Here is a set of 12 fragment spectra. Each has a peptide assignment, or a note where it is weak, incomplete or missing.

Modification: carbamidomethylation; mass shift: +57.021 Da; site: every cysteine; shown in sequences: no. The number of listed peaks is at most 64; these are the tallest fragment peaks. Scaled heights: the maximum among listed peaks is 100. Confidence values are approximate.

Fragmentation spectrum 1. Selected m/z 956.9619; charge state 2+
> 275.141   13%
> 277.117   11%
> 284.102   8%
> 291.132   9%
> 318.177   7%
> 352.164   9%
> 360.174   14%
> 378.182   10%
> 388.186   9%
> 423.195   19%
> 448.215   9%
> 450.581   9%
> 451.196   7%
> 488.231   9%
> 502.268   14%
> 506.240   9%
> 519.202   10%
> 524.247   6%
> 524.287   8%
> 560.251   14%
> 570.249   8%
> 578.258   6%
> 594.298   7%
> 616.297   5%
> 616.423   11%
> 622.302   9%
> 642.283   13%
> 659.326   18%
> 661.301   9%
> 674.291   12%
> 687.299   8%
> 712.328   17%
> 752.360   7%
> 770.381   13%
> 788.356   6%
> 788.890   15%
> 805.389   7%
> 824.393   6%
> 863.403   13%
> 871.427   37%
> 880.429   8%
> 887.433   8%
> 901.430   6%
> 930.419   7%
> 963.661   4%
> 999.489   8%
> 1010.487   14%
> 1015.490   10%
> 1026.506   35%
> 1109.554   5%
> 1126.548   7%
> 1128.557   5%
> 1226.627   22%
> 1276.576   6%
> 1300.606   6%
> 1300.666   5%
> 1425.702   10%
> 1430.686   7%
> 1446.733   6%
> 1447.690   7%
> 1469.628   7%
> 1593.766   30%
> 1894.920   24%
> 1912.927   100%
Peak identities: y3 (318.177), y7 (770.381), y9 (1026.506), y11 (1226.627), y14 (1593.766), b5 (524.247), b7 (788.356), b8 (887.433), b9 (1015.490), y4-NH3 (388.186), y6-NH3 (616.297), y7-H2O (752.360), y8-H2O (880.429), b5-H2O (506.240), prec (1912.927), internal FFG (352.164)
Proposed sequence: TAFFGYTVQQHDISGNK
Confidence: 99%
Competing matches: n/a
PTMs: none
Mass error: -1.2 ppm
Intensity explained: 37%
Protein match: Integrin alpha-11 (ITGA11, Q9UKX5)

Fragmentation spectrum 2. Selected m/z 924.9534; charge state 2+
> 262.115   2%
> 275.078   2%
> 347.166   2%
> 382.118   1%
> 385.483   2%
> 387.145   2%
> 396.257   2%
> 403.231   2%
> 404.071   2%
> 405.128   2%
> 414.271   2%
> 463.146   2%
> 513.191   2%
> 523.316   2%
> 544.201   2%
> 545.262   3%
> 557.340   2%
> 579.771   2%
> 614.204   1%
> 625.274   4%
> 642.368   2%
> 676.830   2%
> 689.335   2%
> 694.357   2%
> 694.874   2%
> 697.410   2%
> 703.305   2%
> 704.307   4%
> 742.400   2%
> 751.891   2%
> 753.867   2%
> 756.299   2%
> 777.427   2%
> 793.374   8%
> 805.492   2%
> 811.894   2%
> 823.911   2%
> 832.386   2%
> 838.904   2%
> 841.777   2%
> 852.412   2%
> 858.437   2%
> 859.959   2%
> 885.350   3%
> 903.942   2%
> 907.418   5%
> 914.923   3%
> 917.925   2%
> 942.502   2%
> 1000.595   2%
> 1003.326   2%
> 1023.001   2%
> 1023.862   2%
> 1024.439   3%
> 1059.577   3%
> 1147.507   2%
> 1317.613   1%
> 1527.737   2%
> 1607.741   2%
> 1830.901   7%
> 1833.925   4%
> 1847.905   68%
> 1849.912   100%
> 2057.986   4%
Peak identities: y5 (625.274), y7 (793.374), y8 (907.418), y14 (1607.741), b4 (414.271), b8 (942.502), y15-NH3^2 (852.412), b4-H2O (396.257)
Proposed sequence: KLTALDYHNPAGFNCK
Confidence: 90%
Competing matches: n/a
PTMs: only the fixed ones
Mass error: -3.6 ppm
Intensity explained: 9%
Protein match: RNA transcription, translation and transport factor protein (RTRAF, Q9Y224)

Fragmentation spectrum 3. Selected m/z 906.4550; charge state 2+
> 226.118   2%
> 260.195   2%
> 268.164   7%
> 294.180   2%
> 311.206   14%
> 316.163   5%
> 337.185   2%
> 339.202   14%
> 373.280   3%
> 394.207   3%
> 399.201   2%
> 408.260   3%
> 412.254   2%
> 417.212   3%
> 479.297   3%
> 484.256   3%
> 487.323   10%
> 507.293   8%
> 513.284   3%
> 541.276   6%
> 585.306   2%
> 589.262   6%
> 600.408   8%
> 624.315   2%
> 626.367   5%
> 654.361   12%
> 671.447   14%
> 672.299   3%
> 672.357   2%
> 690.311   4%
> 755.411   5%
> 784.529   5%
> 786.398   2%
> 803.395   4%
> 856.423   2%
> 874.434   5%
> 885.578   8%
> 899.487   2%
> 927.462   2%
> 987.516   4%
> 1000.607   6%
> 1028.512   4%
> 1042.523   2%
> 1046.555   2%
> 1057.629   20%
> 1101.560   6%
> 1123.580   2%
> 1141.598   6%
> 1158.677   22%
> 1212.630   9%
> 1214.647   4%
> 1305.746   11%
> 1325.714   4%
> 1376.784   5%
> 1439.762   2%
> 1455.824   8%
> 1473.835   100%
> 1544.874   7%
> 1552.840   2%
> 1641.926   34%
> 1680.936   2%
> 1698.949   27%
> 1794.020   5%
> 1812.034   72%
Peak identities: y2 (294.180), y9-NH3 (1046.555)
Proposed sequence: IFQNDMQETVAQLFK
Confidence: 60%
Competing matches: n/a

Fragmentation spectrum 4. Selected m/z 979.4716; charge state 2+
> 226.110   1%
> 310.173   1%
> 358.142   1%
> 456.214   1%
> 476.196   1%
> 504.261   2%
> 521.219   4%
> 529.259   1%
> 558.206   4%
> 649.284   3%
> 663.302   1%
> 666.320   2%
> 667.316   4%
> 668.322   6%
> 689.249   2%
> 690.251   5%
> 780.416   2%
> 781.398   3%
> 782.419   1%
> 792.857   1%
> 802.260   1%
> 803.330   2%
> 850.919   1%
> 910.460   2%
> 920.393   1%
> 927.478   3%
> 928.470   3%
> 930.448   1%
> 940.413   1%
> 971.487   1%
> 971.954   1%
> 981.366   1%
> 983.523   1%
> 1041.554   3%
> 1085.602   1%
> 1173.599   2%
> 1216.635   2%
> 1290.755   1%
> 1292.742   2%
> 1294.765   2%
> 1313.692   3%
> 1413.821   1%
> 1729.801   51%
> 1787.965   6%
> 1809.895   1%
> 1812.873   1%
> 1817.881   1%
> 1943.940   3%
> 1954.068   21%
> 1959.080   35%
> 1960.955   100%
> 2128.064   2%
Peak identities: y2 (310.173), y4 (504.261), y5 (667.316), y6 (780.416), y7 (927.478), b5 (529.259), y7-NH3 (910.460)
Proposed sequence: TKPSDEEMLFIYGHYK
Confidence: 90%
Competing matches: n/a
PTMs: none
Mass error: -0.3 ppm
Intensity explained: 5%
Protein match: Acyl-CoA-binding protein (DBI, P07108)

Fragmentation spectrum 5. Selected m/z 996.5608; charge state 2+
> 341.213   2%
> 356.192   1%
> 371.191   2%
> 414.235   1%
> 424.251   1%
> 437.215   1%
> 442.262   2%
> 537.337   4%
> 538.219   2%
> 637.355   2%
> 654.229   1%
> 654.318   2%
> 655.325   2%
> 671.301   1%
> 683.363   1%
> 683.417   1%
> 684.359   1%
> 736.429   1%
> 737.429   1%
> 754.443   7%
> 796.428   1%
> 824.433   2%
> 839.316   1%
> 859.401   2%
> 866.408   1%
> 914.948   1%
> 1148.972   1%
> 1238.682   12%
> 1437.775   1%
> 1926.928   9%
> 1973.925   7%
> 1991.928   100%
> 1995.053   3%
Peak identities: y12 (1238.682), y14 (1437.775), b3 (341.213), b4 (442.262), b6 (683.417), b7 (754.443), b4-H2O (424.251), b5-H2O (537.337), b7-H2O (736.429), b7-NH3 (737.429)
Proposed sequence: VIQTLQAPPDVAPTSVTVR
Confidence: 90%
Competing matches: n/a
PTMs: none
Mass error: +1.0 ppm
Intensity explained: 19%
Protein match: Protein sidekick-1 (SDK1, Q7Z5N4)

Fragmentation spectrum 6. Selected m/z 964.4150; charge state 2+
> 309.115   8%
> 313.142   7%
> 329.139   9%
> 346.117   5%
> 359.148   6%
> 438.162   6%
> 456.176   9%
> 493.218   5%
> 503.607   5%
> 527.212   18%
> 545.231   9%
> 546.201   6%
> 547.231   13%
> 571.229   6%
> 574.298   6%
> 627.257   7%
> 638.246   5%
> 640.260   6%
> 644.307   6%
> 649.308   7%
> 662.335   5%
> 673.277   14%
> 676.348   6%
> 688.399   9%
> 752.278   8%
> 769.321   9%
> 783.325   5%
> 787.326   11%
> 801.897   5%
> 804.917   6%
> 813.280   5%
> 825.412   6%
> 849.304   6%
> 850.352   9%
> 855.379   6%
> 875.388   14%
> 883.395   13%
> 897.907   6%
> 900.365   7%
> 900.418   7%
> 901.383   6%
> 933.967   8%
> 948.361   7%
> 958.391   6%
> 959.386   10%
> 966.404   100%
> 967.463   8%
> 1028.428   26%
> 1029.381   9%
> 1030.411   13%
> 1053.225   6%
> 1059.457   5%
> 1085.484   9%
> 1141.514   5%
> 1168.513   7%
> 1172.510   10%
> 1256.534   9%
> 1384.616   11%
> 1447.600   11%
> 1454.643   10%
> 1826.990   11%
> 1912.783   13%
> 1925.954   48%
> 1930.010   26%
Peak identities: y8 (900.365), y10 (1028.428), y11 (1141.514), y14 (1454.643), b6 (673.277), b7 (787.326), b8 (900.418), b11 (1085.484), b12 (1172.510), b4-H2O (456.176), b5-H2O (527.212), b7-H2O (769.321), b8-NH3 (883.395)
Proposed sequence: ESQEAQNIAGGSMMMSEK
Confidence: 90%
Competing matches: n/a
PTMs: none
Mass error: +1.7 ppm
Intensity explained: 22%
Protein match: Microtubule-actin cross-linking factor 1, isoforms 1/2/3/4/5 (MACF1, Q9UPN3)

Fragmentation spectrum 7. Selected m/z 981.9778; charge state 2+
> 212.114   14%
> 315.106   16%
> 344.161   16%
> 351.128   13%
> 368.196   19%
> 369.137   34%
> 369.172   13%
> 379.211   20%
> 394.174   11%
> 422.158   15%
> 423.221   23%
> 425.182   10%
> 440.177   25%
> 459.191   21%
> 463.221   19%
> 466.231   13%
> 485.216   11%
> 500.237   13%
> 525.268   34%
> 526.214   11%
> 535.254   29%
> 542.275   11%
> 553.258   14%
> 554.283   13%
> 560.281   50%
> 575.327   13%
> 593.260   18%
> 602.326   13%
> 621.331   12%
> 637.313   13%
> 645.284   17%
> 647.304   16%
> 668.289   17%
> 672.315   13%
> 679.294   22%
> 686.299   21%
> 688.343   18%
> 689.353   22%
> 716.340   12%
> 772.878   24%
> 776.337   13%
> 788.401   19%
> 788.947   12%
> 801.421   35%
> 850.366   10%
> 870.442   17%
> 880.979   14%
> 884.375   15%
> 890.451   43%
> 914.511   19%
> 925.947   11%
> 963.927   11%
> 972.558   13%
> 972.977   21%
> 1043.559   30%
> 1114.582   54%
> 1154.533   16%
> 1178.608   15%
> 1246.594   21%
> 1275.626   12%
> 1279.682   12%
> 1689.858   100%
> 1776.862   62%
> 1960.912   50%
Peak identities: y3 (423.221), y4 (560.281), y5 (688.343), y6 (801.421), y7 (914.511), y8 (1043.559), y9 (1114.582), y14 (1689.858), y15 (1776.862), b7 (686.299), b12 (1275.626), y4-H2O (542.275), y13-NH3^2 (788.401), b5-H2O (440.177), b6-H2O (553.258), b7-H2O (668.289), prec-H2O^2 (972.977), internal LQH (379.211), internal IDYA (463.221), internal PSIDYA (647.304)
Proposed sequence: ADSPSIDYAELLQHFEK
Confidence: 99%
Competing matches: n/a
PTMs: none
Mass error: +2.0 ppm
Intensity explained: 44%
Protein match: Protein VAC14 homolog (VAC14, Q08AM6)

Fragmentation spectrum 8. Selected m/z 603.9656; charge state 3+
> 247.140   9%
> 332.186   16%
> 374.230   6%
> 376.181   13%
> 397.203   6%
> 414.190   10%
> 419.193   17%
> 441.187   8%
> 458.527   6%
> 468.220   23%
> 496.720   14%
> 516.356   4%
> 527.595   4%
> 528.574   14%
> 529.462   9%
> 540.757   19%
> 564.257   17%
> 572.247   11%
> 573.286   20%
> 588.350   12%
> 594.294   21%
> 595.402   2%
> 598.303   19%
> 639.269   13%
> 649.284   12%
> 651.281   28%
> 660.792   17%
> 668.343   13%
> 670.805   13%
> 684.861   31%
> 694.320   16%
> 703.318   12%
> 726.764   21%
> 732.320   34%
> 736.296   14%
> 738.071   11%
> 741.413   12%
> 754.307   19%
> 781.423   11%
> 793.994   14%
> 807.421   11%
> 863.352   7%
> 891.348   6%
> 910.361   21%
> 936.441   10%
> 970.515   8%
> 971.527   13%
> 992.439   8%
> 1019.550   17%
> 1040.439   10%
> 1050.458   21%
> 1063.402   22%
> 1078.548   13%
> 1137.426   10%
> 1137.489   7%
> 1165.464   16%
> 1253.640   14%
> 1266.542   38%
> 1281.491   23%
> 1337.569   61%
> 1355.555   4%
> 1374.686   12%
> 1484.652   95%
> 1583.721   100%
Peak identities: y4 (376.181), y6 (594.294), y9^2 (468.220), y10 (1050.458), y12 (1266.542), y13 (1337.569), y14 (1484.652), y15 (1583.721), y15^3 (528.574)
Proposed sequence: LLVFATDDGFHFAGDGK
Confidence: 99%
Competing matches: n/a
PTMs: none
Mass error: +0.9 ppm
Intensity explained: 34%
Protein match: Integrin beta-2 (ITGB2, P05107)

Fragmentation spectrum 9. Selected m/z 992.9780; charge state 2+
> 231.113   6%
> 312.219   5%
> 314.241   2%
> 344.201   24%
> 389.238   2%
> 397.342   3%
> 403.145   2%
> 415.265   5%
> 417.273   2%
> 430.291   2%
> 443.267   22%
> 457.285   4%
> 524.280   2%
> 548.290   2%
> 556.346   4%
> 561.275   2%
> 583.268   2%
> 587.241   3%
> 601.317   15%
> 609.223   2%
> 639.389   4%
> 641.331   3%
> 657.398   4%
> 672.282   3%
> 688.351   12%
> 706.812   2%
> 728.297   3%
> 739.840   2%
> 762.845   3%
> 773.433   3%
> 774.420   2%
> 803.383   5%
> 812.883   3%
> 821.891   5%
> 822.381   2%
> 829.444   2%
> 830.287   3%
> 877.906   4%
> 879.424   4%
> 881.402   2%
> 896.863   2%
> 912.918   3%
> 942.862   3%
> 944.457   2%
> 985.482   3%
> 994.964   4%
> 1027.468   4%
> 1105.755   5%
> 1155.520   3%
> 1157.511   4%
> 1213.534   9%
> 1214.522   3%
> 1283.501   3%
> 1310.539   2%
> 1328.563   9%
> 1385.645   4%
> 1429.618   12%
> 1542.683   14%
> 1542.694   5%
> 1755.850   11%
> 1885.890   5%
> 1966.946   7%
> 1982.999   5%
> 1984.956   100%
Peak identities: y3 (389.238), y5 (601.317), y6 (688.351), y7 (803.383), y9 (1027.468), y11 (1213.534), y12 (1328.563), y13 (1429.618), y14 (1542.694), y17 (1885.890), b2 (231.113), b3 (344.201), b4 (443.267), b5 (556.346), b6 (657.398), b8 (829.444), y12-H2O (1310.539), y14-H2O^2 (762.845), y15-NH3^2 (812.883), b6-H2O (639.389), prec (1984.956), internal TDGE (403.145), internal MIVI (457.285)
Proposed sequence: VMIVITDGESHDSPDLEK
Confidence: 99%
Competing matches: n/a
PTMs: none
Mass error: -2.3 ppm
Intensity explained: 64%
Protein match: Integrin alpha-11 (ITGA11, Q9UKX5)

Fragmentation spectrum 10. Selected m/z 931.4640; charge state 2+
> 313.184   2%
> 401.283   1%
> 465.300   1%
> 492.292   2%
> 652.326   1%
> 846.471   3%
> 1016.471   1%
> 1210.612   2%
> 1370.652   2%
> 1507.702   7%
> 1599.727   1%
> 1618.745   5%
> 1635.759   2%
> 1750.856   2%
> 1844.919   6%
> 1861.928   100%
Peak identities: y7 (846.471), y10 (1210.612), y11 (1370.652), y12 (1507.702), y13 (1635.759), b4 (492.292), b5 (652.326), b8 (1016.471), y13-NH3 (1618.745), prec (1861.928)
Proposed sequence: IIQHCSNYSTQELLR
Confidence: 90%
Competing matches: n/a
PTMs: only the fixed ones
Mass error: -1.0 ppm
Intensity explained: 91%
Protein match: Dynamin-1-like protein (DNM1L, O00429)

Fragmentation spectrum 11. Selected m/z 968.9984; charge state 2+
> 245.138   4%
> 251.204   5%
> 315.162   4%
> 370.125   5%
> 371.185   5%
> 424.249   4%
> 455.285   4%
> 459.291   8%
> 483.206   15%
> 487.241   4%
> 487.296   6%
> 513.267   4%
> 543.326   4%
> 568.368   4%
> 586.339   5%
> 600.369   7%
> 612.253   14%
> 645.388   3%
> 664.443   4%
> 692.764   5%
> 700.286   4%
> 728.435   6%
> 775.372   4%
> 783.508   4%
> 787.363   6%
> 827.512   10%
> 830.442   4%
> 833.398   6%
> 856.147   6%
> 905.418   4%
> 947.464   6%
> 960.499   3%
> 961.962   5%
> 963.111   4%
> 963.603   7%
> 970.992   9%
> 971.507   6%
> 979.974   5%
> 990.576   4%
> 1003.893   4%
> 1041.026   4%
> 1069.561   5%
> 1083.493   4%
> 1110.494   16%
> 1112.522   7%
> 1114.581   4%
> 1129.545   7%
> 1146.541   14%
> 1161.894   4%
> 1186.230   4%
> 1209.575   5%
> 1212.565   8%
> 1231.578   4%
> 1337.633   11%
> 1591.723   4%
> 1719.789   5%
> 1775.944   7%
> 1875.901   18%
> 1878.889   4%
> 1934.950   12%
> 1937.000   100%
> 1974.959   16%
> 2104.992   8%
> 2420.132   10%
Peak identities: y7 (833.398), y10 (1110.494), y11 (1209.575), y12 (1337.633), b4 (487.296), b5 (600.369), b6 (728.435), b7 (827.512), b8 (990.576), y15-NH3^2 (830.442), prec-NH3^2 (960.499), prec (1937.000)
Proposed sequence: YPLLIQVYGGPCSQSVR
Confidence: 90%
Competing matches: n/a
PTMs: only the fixed ones
Mass error: -2.8 ppm
Intensity explained: 36%
Protein match: Prolyl endopeptidase FAP (FAP, Q12884)

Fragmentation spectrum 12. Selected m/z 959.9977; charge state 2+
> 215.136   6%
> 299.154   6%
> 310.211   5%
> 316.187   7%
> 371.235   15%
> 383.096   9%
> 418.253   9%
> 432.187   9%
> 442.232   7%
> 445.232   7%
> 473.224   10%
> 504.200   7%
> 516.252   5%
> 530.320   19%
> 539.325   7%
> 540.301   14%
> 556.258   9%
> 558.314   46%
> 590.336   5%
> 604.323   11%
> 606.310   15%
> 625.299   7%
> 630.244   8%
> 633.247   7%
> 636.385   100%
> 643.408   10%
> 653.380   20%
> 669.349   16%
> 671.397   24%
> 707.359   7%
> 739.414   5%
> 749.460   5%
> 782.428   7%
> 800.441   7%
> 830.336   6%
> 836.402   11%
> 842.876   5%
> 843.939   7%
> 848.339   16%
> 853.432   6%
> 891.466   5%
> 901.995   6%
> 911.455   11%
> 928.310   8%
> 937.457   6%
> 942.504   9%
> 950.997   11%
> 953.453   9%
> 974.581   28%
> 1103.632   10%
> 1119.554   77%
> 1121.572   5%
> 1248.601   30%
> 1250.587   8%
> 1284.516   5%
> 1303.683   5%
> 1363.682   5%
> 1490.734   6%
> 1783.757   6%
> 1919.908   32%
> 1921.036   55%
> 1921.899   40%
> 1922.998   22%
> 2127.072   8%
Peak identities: y5 (606.310), y6 (707.359), y7 (836.402), y10 (1119.554), y11 (1248.601), y13 (1490.734), b5 (558.314), b6 (671.397), b7 (800.441), b3-H2O (310.211), b5-H2O (540.301), b7-H2O (782.428), a5 (530.320), a6 (643.408), prec-H2O^2 (950.997), internal TLT (316.187), internal TLTE (445.232), internal TEIE (473.224)
Proposed sequence: ITLTEIEPSVETTTQEK
Confidence: 99%
Competing matches: n/a
PTMs: none
Mass error: +1.3 ppm
Intensity explained: 34%
Protein match: Reticulon-1 (RTN1, Q16799)

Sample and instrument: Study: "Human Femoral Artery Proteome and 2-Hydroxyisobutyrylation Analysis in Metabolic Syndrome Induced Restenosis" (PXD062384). Sample organism: Homo sapiens. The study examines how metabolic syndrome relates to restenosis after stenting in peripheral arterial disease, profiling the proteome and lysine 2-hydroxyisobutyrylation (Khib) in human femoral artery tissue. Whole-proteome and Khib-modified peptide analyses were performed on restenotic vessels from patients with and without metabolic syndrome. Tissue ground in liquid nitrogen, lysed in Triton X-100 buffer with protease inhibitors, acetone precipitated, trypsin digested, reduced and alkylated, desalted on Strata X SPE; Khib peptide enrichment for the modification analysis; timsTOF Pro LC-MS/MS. The enzyme used for digestion was trypsin. Which instrument? timsTOF Pro. Where isotope peaks gave a fragment's charge, it was converted to its singly charged m/z.